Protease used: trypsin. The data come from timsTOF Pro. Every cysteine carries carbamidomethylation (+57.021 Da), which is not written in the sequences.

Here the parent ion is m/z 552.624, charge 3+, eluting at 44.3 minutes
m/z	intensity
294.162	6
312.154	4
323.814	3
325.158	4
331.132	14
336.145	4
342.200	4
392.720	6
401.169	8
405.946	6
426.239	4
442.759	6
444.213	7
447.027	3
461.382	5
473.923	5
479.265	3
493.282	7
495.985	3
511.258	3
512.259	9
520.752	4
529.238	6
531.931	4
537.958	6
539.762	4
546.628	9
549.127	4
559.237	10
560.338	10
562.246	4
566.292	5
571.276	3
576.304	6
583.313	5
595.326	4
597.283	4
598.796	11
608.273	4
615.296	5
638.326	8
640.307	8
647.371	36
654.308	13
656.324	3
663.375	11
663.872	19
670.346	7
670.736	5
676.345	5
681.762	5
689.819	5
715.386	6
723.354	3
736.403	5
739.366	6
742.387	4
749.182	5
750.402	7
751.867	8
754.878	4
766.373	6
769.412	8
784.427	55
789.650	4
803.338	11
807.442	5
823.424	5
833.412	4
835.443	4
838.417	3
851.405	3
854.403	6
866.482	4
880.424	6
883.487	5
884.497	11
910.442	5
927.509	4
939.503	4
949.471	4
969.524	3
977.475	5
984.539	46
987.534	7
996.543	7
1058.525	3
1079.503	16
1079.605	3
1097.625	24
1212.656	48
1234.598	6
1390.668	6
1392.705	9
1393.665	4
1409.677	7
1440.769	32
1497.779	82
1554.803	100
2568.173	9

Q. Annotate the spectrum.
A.
internal LDI 342.200
y8^2 392.720
b5 444.213
b11-H2O^2 539.762
prec-H2O^3 546.628
b6 559.237
y6 560.338
b14-H2O^2 640.307
y7 647.371
b7-H2O 654.308
y13^2 663.375
y8 784.427
y9-NH3 866.482
y9 883.487
y10 984.539
y11-H2O 1079.605
y11 1097.625
y12 1212.656
y14 1440.769
y15 1497.779
y16 1554.803

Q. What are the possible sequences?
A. TGGDLDITVHSGGSLVK (99%)

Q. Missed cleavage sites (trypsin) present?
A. None present.

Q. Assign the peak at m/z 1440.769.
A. m/z 1440.769 corresponds to y14, i.e. the last 14 residues (DLDITVHSGGSLVK), charge 1+.

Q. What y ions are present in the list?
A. y6, y7, y8, y9, y10, y11, y12, y13, y14, y15 and y16.

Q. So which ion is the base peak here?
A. m/z 1554.803 represents y16, namely the last 16 residues (GGDLDITVHSGGSLVK), charge 1+.